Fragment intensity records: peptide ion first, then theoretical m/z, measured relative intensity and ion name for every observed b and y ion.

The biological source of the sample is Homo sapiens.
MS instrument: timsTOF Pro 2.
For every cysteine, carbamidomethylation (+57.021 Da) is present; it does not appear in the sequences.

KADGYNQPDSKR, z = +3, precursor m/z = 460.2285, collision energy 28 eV
[372.188, 10] (b4)
[390.246, 62] (y3)
[505.273, 59] (y4)
[535.251, 60] (b5)
[590.273, 56] (y10++)
[602.326, 100] (y5)
[649.294, 36] (b6)

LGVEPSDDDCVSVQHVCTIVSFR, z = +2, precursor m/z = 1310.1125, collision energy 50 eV
[409.219, 44] (y3)
[722.420, 100] (y6)
[1088.420, 24] (b10)
[1246.636, 20] (y10)
[1638.706, 24] (b15)

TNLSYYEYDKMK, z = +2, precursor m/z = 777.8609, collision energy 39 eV
[216.098, 52] (b2)
[278.153, 21] (y2)
[329.182, 51] (b3)
[406.248, 24] (y3)
[416.214, 20] (b4)
[521.275, 61] (y4)
[579.277, 13] (b5)
[684.339, 28] (y5)
[742.341, 46] (b6)
[813.381, 60] (y6)
[871.383, 21] (b7)
[976.444, 60] (y7)
[1034.447, 9] (b8)
[1139.508, 85] (y8)
[1226.540, 100] (y9)
[1339.624, 25] (y10)

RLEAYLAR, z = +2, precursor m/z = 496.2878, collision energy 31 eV
[246.156, 14] (y2)
[270.192, 12] (b2)
[359.240, 6] (y3)
[399.235, 26] (b3)
[470.272, 48] (b4)
[522.303, 21] (y4)
[593.341, 56] (y5)
[633.336, 100] (b5)
[722.383, 45] (y6)
[746.420, 25] (b6)
[817.457, 9] (b7)
[835.467, 50] (y7)

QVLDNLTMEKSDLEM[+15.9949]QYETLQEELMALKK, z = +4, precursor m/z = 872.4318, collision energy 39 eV
[275.208, 16] (y2)
[388.292, 70] (y3)
[456.245, 37] (b4)
[459.329, 73] (y4)
[590.369, 29] (y5)
[601.844, 41] (y10++)
[703.453, 99] (y6)
[798.421, 81] (y13++)
[915.460, 43] (b8)
[935.968, 73] (y15++)
[961.539, 100] (y8)
[1000.489, 73] (y16++)
[1057.031, 56] (y17++)
[1089.597, 20] (y9)
[1303.729, 40] (y11)
[1595.835, 31] (y13)

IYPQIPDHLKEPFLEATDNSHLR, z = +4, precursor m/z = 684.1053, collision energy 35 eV
[277.155, 70] (b2)
[371.186, 100] (y6++)
[425.262, 43] (y3)
[512.294, 14] (y4)
[615.350, 59] (b5)
[626.337, 54] (y5)
[651.826, 45] (y11++)
[667.859, 80] (b11++)
[741.364, 64] (y6)
[827.430, 14] (b7)
[828.921, 30] (y14++)
[842.411, 53] (y7)
[846.461, 32] (b14++)
[913.449, 30] (y8)
[953.992, 62] (y16++)
[1042.491, 27] (y9)
[1060.032, 32] (y18++)
[1077.573, 81] (b9)
[1116.574, 16] (y19++)
[1155.575, 66] (y10)
[1180.603, 49] (y20++)
[1302.644, 28] (y11)
[1399.696, 77] (y12)

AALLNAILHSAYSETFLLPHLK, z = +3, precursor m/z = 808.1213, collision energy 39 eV
[397.256, 37] (y3)
[494.309, 11] (y4)
[549.321, 11] (y9++)
[607.393, 10] (y5)
[720.477, 12] (y6)
[821.933, 50] (y14++)
[935.017, 33] (y16++)
[1004.589, 100] (b10)
[1027.557, 28] (y18++)
[1184.667, 23] (y10)

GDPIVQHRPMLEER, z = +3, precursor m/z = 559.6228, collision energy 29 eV
[270.108, 52] (b3)
[304.162, 48] (y2)
[534.274, 45] (y8++)
[598.304, 100] (y9++)
[647.838, 68] (y10++)
[752.906, 44] (y12++)
[774.381, 23] (y6)

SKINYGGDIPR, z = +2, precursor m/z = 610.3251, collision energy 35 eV
[272.172, 14] (y2)
[329.218, 24] (b3)
[385.256, 100] (y3)
[443.261, 35] (b4)
[500.283, 30] (y4)
[557.304, 11] (y5)
[606.325, 13] (b5)
[614.326, 50] (y6)
[663.346, 6] (b6)
[777.389, 25] (y7)
[835.394, 5] (b8)
[891.432, 35] (y8)
[1004.516, 48] (y9)

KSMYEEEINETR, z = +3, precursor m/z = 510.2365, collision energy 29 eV
[276.167, 52] (y2)
[347.175, 41] (b3)
[405.209, 33] (y3)
[510.236, 39] (y8++)
[510.238, 51] (b4)
[519.252, 100] (y4)
[632.336, 25] (y5)
[639.281, 51] (b5)
[761.379, 46] (y6)
[768.323, 41] (b6)
[890.421, 8] (y7)
[897.366, 8] (b7)

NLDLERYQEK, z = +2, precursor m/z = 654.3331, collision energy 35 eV
[276.155, 100] (y2)
[343.161, 12] (b3)
[456.245, 49] (b4)
[585.288, 12] (b5)
[723.378, 27] (y5)
[741.389, 47] (b6)
[852.421, 27] (y6)
[965.505, 17] (y7)
[1032.511, 13] (b8)
[1080.532, 34] (y8)
[1161.553, 30] (b9)

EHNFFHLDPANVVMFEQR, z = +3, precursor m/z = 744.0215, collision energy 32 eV
[267.109, 34] (b2)
[303.178, 27] (y2)
[381.152, 10] (b3)
[405.202, 28] (y6++)
[406.677, 24] (b6++)
[432.220, 20] (y3)
[463.219, 15] (b7++)
[520.733, 100] (b8++)
[528.220, 22] (b4)
[547.277, 17] (y9++)
[569.259, 20] (b9++)
[579.289, 35] (y4)
[595.803, 52] (y10++)
[604.778, 18] (b10++)
[653.316, 21] (y11++)
[661.799, 27] (b11++)
[675.289, 12] (b5)
[710.329, 74] (y5)
[711.333, 50] (b12++)
[760.868, 5] (b13++)
[778.388, 15] (y13++)
[809.397, 41] (y6)
[812.347, 4] (b6)
[851.922, 23] (y14++)
[899.922, 10] (b15++)
[908.466, 13] (y7)
[925.432, 4] (b7)
[982.478, 21] (y16++)
[1022.509, 15] (y8)
[1028.473, 4] (b17++)
[1040.458, 24] (b8)
[1093.546, 5] (y9)
[1190.599, 18] (y10)
[1208.548, 4] (b10)
[1305.626, 21] (y11)
[1322.591, 18] (b11)

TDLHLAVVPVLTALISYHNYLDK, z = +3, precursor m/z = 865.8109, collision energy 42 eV
[262.140, 47] (y2)
[375.224, 73] (y3)
[467.225, 78] (b4)
[473.771, 39] (b9++)
[476.730, 65] (y7++)
[520.246, 33] (y8++)
[523.306, 100] (b10++)
[538.287, 60] (y4)
[576.788, 43] (y9++)
[579.848, 73] (b11++)
[580.309, 60] (b5)
[633.330, 99] (y10++)
[651.346, 48] (b6)
[652.330, 27] (y5)
[665.890, 11] (b13++)
[668.848, 26] (y11++)
[719.372, 67] (y12++)
[722.432, 31] (b14++)
[750.414, 70] (b7)
[778.974, 15] (b15++)
[789.389, 67] (y6)
[822.490, 11] (b16++)
[849.483, 32] (b8)
[873.975, 28] (y15++)
[923.509, 44] (y16++)
[946.536, 12] (b9)
[952.452, 11] (y7)
[1008.562, 36] (y18++)
[1039.484, 49] (y8)
[1045.604, 12] (b10)
[1065.104, 24] (y19++)
[1152.568, 11] (y9)
[1158.688, 14] (b11)
[1259.736, 45] (b12)
[1265.652, 12] (y10)
[1330.773, 64] (b13)
[1336.690, 51] (y11)
[1437.737, 26] (y12)
[1443.857, 34] (b14)

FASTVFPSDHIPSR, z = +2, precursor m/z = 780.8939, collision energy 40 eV
[306.145, 13] (b3)
[359.204, 100] (y3)
[472.288, 40] (y4)
[506.261, 32] (b5)
[609.347, 32] (y5)
[724.374, 27] (y6)
[811.406, 32] (y7)
[908.458, 90] (y8)
[1055.527, 54] (y9)
[1089.500, 60] (b10)
[1154.595, 35] (y10)
[1202.584, 56] (b11)
[1255.643, 12] (y11)
[1299.637, 12] (b12)
[1342.675, 40] (y12)